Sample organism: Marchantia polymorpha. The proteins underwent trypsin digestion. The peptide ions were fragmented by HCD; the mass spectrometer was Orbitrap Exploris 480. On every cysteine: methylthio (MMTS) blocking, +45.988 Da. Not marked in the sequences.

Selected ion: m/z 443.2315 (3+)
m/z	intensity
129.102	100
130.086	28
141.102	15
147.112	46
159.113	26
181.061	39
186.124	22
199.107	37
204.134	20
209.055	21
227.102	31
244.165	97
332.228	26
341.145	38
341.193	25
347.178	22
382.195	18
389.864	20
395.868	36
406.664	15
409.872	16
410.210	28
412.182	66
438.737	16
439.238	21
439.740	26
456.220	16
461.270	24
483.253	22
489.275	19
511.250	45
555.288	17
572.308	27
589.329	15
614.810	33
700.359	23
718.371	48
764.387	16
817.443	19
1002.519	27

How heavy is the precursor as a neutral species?
It is 1326.673 Da, since (m/z − 1.00728) × 3 gives that value.

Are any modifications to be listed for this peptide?
None to report.

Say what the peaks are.
129.102 = y1-H2O | 130.086 = y1-NH3 | 147.112 = y1 | 332.228 = y3 | 341.145 = int(PEN) | 410.210 = y11+++ | 412.182 = int(PENA) | 461.270 = y4 | 483.253 = a5 | 511.250 = b5 | 572.308 = y5-NH3 | 589.329 = y5 | 614.810 = y11++ | 700.359 = y6-H2O | 718.371 = y6 | 817.443 = y7 | 1002.519 = y9

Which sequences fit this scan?
VPENAVEQEGKK
Match confidence: almost certain, 99%
Could also be: n/a